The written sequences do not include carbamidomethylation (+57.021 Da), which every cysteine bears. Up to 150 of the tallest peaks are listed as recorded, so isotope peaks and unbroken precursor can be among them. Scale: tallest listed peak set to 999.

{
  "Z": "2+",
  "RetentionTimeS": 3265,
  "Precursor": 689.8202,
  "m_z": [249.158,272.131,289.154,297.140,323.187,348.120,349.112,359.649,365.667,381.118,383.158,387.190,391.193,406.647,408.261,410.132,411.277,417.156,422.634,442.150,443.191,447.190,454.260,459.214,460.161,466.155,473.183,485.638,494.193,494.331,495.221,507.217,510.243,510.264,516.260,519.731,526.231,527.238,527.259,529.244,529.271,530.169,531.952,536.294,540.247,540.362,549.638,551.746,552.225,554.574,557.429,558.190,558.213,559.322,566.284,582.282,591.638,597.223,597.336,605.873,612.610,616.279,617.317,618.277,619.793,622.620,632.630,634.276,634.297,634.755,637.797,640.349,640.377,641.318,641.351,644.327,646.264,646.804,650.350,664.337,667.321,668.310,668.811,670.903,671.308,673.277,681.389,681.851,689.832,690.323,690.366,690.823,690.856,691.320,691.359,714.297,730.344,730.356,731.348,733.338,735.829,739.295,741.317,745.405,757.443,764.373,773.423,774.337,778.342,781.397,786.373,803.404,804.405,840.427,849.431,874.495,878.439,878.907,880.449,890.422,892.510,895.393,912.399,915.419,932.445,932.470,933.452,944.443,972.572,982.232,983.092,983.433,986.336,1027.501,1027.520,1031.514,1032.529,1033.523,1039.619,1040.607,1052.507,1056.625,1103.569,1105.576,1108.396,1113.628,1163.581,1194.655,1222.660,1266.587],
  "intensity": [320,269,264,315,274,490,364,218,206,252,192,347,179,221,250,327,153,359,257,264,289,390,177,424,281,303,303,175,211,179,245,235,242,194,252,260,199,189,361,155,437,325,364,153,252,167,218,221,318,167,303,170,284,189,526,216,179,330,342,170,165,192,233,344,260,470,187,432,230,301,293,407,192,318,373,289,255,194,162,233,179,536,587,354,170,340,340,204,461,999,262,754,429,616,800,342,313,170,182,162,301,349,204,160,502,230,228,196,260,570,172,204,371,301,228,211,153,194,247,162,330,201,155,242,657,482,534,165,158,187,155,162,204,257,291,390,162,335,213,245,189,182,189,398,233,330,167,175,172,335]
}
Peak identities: 527.259 y_4, 640.349 y_5 +I, 803.404 y_6 +Y, 932.470 y_7 +E, 1031.514 y_8 +V, 516.260 y_8^2+, 348.120 b_3 +SEM, 447.190 b_4 +V, 739.295 b_6 +EY, 272.131 y_2-NH3, 510.243 y_4-NH3, 786.373 y_6-NH3, 915.419 y_7-NH3, 637.797 y_10-NH3^2+, 558.213 b_5-H2O
Sequences that fit:
1. SEMVEYITHNR [probable]
Mods: none | Chemical formula: C58H91N17O20S | Theoretical neutral mass: 1377.6347 Da | Precursor error: -6.4 ppm | Matched intensity: 11% | Cleavages seen: 5 of 10 | Termini: one end was not made by the enzyme | Stretches of unproven order: S1-M3, T8-R11

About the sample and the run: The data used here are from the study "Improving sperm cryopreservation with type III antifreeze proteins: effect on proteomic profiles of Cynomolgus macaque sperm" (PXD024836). The sample: organism: Macaca fascicularis; material: sperm. The proteins were cleaved with trypsin. Run on timsTOF Pro.